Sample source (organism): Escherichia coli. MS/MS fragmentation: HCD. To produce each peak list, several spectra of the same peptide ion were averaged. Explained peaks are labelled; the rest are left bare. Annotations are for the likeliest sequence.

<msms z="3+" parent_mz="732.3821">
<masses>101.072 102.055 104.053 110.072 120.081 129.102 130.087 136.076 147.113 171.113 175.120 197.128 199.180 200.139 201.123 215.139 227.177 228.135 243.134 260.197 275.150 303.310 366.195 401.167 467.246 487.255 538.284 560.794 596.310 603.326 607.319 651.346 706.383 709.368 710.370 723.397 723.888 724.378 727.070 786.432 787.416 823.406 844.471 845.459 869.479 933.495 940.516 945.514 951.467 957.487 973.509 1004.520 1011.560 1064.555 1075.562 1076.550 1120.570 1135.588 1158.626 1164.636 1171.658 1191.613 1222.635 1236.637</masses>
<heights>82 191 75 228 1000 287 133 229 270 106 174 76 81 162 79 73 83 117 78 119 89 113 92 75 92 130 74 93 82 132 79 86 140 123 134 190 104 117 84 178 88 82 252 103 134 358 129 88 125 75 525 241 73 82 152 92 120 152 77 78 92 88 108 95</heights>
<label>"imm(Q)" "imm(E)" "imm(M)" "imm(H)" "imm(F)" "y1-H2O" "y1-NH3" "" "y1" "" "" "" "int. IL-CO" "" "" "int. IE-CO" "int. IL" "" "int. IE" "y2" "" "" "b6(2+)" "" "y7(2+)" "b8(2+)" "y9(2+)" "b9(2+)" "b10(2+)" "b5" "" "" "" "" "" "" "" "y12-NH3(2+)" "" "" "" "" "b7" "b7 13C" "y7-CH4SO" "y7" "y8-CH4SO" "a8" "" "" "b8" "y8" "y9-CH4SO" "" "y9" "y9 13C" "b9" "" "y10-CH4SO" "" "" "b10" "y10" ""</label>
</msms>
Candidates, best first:
* ALRFDQIEFAAFEM[Oxidation]HILK	0.99
Modified residues: oxidation on M14
Chemical formula: C102H155N25O27S
Calculated monoisotopic mass: 2194.1245 Da
Share of listed intensity explained: 65%
Bond coverage: 9 of 17
Order not fixed by the main ion series: A1-D5, F12-I16